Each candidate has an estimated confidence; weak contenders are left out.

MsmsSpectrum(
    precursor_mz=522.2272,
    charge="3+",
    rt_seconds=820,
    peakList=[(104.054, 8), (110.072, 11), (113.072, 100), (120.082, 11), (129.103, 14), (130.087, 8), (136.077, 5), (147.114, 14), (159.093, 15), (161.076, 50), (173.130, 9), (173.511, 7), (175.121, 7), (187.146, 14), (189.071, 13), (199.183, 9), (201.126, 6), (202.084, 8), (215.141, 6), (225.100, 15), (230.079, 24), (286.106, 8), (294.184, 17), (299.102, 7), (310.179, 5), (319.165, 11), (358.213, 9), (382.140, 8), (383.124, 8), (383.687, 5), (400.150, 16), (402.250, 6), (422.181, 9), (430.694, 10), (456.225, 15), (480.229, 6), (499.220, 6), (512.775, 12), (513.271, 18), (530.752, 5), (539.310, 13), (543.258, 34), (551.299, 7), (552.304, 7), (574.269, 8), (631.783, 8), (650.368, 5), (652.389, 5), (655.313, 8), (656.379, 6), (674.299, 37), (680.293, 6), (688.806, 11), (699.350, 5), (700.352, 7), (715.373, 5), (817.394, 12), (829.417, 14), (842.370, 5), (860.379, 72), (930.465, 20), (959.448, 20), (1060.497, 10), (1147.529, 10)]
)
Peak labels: 147.11 (y1), 319.17 (y3), 456.23 (y4), 543.26 (y5), 674.30 (y6), 860.38 (y7), 430.69 (y7²⁺), 959.45 (y8), 480.23 (y8²⁺), 1060.50 (y9), 530.75 (y9²⁺), 1147.53 (y10), 574.27 (y10²⁺), 631.78 (y11²⁺), 688.81 (y12²⁺), 189.07 (b2), 129.10 (y1-H2O), 130.09 (y1-NH3), 842.37 (y7-H2O), 422.18 (y7-NH3²⁺), 680.29 (y12-NH3²⁺), 161.08 (a2), 173.13 (internal-TV-CO), 201.13 (internal-TV), 202.08 (internal-ND-CO), 225.10 (internal-SH), 230.08 (internal-ND), 104.05 (M immonium), 110.07 (H immonium), 159.09 (W immonium)
First choice: GMNDSTVWMSHGDK
Conf.: 0.99
Also possible: nothing close
Monoisotopic mass: 1563.6446 Da | Mass error: +9.7 ppm | Observed mass: 1563.660 Da | Order not shown by the fragments: G1-M2, G12-D13

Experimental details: Taxon: Saccharomyces cerevisiae. Experimental condition: method: nano C18 LC, Orbitrap Fusion DDA, label-free. Protease: trypsin. For these spectra the fragmentation method was HCD.